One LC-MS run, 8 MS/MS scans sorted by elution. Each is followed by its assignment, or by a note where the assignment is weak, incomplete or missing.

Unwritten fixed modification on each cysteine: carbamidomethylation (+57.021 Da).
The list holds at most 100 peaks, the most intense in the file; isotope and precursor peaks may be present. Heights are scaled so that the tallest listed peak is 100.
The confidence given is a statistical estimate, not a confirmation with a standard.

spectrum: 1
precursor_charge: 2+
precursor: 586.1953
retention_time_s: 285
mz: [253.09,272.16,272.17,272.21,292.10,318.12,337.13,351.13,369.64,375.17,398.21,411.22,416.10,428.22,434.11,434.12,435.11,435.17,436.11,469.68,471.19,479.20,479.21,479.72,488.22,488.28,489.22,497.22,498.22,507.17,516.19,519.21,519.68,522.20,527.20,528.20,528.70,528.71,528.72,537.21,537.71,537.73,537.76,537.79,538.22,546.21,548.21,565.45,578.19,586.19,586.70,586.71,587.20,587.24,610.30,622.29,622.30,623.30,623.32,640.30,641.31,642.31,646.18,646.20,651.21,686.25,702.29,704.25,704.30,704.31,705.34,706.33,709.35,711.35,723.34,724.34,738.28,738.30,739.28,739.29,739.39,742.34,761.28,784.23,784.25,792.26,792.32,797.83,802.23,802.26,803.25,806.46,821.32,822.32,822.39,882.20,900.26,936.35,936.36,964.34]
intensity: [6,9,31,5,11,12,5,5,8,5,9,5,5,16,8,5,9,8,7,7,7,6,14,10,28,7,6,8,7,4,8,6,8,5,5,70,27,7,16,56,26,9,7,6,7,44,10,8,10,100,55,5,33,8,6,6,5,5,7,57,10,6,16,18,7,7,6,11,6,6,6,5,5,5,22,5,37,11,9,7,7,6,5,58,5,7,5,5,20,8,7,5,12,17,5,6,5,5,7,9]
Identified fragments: 272.17: y2; 738.28: y6; 369.64: y6^2; 253.09: b2; 434.11: b3; 646.18: b5; 428.22: y4-98; 640.30: y6-98; 821.32: y7-98; 936.35: y8-98; 416.10: b3-18; 548.21: b5-98; 318.12: b6-98^2; 802.23: b7-98; 882.20: b7-18; 537.21: parent-98^2; 537.71: parent-98^2 iso1; 641.31: y6-98 iso1; 642.31: y6-98 iso2; 739.28: y6 iso1
Likeliest peptide: HDT(+79.97)PDSS(+79.97)PR - very likely

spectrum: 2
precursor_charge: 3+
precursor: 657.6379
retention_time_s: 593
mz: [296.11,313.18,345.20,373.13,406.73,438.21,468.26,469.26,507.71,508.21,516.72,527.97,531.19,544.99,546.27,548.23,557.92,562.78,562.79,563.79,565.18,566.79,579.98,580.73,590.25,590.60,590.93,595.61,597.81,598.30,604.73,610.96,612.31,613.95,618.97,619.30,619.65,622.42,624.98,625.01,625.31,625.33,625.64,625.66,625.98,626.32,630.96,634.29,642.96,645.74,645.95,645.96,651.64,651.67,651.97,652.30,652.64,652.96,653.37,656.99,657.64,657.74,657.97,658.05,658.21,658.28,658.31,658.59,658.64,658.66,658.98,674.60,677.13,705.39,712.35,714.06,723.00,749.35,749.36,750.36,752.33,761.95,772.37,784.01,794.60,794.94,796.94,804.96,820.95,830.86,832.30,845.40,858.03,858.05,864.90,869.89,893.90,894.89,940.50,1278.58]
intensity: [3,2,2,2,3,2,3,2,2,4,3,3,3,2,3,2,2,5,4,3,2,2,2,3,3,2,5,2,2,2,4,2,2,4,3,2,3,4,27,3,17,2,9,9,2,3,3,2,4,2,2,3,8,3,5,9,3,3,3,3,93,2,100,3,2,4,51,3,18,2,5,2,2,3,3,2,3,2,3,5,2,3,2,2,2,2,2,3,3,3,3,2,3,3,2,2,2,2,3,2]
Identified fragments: 468.26: y4; 940.50: y8; 562.78: y10^2; 893.90: y15^2; 580.73: b10^2; 752.33: b13^2; 712.35: y13-98^2; 749.36: b7-98; 507.71: b9-17^2; 624.98: parent-98^3; 651.64: parent-18^3; 657.64: parent^3; 625.31: parent-98^3 iso1; 657.97: parent^3 iso1
Likeliest peptide: ALQHTES(+79.97)PSETNKPHSK - likely; ALQHT(+79.97)ESPSETNKPHSK - long shot

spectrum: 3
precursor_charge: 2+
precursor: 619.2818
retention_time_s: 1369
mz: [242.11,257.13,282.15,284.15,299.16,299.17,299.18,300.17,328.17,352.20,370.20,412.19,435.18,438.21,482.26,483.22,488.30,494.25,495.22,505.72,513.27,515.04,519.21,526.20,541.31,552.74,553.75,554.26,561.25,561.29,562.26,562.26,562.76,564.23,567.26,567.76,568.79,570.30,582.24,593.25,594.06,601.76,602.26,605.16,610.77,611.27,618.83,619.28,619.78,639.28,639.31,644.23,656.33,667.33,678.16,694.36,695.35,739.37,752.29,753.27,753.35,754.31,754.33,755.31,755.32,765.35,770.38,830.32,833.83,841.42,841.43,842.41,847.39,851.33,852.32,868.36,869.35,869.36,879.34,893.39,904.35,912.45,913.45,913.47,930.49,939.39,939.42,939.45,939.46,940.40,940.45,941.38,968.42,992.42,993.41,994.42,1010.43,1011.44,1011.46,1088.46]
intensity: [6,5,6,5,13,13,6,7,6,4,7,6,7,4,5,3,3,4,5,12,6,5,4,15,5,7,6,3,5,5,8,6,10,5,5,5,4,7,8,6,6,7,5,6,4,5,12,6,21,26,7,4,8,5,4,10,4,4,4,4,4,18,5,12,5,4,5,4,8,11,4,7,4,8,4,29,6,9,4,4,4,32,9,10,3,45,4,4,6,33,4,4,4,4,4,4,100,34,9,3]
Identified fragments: 526.20: y4; 639.28: y5; 754.31: y6; 868.36: y7; 939.39: y8; 1010.43: y9; 505.72: y9^2; 562.26: y10^2; 299.17: b3; 370.20: b4; 541.31: y5-98; 656.33: y6-98; 770.38: y7-98; 851.33: y7-17; 841.42: y8-98; 912.45: y9-98; 992.42: y9-18; 513.27: y10-98^2; 282.15: b3-17; 352.20: b4-18; 582.24: b6-17; 694.36: b7-18; 570.30: parent-98^2; 610.77: parent-17^2; 619.28: parent^2; 695.35: b7-18 iso1; 755.32: y6 iso1; 869.36: y7 iso1; 913.45: y9-98 iso1; 1011.44: y9 iso1
Likeliest peptide: NLAANDLS(+79.97)PSR - toss-up; NLAANDLSPS(+79.97)R - toss-up

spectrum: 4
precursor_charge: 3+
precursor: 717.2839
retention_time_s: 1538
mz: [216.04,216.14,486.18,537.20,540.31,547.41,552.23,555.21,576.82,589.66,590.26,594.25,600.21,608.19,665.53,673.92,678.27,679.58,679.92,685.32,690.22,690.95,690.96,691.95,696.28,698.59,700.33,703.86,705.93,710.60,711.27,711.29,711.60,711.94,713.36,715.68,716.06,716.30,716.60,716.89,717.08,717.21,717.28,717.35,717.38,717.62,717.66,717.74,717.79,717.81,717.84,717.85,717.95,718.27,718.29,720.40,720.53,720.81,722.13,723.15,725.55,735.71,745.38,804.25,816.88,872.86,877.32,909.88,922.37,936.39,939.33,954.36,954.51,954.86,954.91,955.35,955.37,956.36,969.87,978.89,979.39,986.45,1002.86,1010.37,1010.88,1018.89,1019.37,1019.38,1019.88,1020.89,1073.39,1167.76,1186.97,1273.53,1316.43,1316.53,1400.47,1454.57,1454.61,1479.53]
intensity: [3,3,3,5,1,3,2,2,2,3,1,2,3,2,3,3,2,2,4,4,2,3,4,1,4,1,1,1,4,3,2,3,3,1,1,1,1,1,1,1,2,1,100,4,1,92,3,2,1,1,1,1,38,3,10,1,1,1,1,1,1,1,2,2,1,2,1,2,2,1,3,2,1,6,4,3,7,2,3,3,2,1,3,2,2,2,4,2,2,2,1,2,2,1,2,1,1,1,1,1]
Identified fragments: 1273.53: y10; 954.36: y14^2; 1018.89: y15^2; 600.21: b4; 877.32: b6; 922.37: y14-64^2; 1010.37: y15-17^2; 711.27: parent-18^3; 711.60: parent-17^3; 717.28: parent^3; 711.94: parent-17^3 iso1; 717.62: parent^3 iso1; 1010.88: y15-17^2 iso1
Likeliest peptide: LEY(+79.97)NYNSHNVY(+79.97)IM(+15.99)ADK - likely; LEYNY(+79.97)NSHNVY(+79.97)IM(+15.99)ADK - long shot

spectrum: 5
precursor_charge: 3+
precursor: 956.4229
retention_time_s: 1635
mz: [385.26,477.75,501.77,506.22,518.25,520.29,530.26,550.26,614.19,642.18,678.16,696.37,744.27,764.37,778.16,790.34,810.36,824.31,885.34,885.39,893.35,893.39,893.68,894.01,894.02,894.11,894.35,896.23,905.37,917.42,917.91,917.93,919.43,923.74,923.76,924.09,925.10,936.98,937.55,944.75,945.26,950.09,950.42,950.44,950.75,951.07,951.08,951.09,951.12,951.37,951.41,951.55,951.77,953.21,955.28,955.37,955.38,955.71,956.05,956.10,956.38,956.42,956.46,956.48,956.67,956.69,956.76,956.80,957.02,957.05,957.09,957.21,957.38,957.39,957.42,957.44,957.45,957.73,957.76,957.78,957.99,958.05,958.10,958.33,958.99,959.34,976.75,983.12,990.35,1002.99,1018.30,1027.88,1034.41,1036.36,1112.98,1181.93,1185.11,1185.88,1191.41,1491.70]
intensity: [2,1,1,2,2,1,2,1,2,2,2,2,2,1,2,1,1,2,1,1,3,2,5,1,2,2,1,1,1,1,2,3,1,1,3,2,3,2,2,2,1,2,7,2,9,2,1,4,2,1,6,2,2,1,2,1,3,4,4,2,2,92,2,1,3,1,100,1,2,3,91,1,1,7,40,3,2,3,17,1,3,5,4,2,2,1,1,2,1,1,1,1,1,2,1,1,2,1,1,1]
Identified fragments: 385.26: y3; 477.75: y8^2; 1491.70: y12; 917.42: y16^2; 1112.98: y19^2; 530.26: b5; 1034.41: b9; 893.35: b16^2; 923.76: parent-98^3; 950.42: parent-18^3; 956.42: parent^3; 924.09: parent-98^3 iso1; 950.75: parent-18^3 iso1; 951.08: parent-18^3 iso2; 951.09: parent-18^3 iso2
Likeliest peptide: EEASLLS(+79.97)HSPGTSNQS(+79.97)QPCSPKPIR - long shot; EEASLLSHS(+79.97)PGTSNQS(+79.97)QPCSPKPIR - long shot; EEASLLS(+79.97)HSPGTSNQSQPCS(+79.97)PKPIR - long shot; EEASLLSHS(+79.97)PGTSNQSQPCS(+79.97)PKPIR - long shot

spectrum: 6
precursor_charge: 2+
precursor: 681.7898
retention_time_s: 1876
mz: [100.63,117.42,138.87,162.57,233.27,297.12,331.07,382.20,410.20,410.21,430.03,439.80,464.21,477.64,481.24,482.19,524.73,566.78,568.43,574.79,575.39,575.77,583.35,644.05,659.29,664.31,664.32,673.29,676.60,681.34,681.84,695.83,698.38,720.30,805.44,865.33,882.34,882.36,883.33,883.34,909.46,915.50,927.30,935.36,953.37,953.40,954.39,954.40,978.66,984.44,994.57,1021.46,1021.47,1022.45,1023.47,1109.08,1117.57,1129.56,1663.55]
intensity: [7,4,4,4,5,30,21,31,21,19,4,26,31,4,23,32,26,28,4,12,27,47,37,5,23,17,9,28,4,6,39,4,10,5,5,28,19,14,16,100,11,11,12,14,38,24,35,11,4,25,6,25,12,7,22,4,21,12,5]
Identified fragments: 882.34: y6; 953.37: y7; 297.12: b3; 410.20: b4; 481.24: b5; 935.36: y7-18; 524.73: y8-18^2; 464.21: b5-17
Likeliest peptide: (-17.03)-QQGLASYDY(+79.97)VR - toss-up; (-17.03)-QQGLASY(+79.97)DYVR - toss-up

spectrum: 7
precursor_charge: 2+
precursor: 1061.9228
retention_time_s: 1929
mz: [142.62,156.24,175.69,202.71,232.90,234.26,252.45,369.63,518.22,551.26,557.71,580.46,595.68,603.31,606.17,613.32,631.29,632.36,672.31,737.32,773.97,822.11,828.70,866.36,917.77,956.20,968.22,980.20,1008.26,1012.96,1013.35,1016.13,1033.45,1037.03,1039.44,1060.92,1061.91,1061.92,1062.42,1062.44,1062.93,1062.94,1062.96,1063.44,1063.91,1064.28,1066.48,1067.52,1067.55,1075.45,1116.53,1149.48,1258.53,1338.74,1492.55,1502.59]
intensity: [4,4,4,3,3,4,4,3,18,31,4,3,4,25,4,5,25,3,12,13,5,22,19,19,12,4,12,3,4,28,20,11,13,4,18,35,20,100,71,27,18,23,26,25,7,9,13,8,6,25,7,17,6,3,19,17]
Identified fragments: 551.26: y5; 737.32: y7; 866.36: y8; 1492.55: y13; 518.22: b5; 631.29: b6; 1061.92: parent^2; 1062.42: parent^2 iso1; 1062.93: parent^2 iso2
Likeliest peptide: SDSDLLTCS(+79.97)PTEDATMGSR - likely; SDSDLLT(+79.97)CSPTEDATMGSR - long shot

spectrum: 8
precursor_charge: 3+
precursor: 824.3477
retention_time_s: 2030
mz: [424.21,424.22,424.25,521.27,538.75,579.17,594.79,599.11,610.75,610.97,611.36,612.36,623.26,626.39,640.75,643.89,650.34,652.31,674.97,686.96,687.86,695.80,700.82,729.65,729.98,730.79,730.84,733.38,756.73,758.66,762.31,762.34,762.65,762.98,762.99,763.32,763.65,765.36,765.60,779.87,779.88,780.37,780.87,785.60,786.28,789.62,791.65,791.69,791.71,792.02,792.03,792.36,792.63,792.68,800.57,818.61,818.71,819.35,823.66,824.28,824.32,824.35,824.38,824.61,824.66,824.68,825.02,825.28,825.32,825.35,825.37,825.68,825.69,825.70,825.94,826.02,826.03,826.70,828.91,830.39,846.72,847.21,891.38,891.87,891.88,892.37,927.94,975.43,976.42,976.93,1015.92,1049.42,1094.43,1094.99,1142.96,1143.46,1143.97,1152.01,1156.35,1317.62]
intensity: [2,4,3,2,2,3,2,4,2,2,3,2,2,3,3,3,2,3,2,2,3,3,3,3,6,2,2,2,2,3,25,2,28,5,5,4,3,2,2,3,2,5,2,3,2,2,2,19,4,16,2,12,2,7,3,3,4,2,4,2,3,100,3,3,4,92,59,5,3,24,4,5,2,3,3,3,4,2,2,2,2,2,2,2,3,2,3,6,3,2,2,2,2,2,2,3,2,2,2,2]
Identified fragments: 730.84: y14^2; 891.38: y17^2; 975.43: y19^2; 1094.43: y21^2; 1142.96: y22^2; 762.31: y22^3; 424.22: b5-98; 521.27: b6-98; 791.69: parent-98^3; 824.35: parent^3; 762.65: y22^3 iso1; 762.98: y22^3 iso2; 763.32: y22^3 iso3; 792.02: parent-98^3 iso1; 792.36: parent-98^3 iso2; 891.88: y17^2 iso1; 1143.46: y22^2 iso1; 1143.97: y22^2 iso2
Likeliest peptide: VSPAS(+79.97)PAGS(+79.97)PSADFAVHGESLGDR - likely; VSPAS(+79.97)PAGSPS(+79.97)ADFAVHGESLGDR - long shot

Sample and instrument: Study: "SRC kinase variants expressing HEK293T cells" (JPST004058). Sample source (organism): Homo sapiens. Conditions of this sample: strain: HEK293T; material: cell lysate; extract: TiO2 phosphopeptide enrichment. Protease for the digest: trypsin.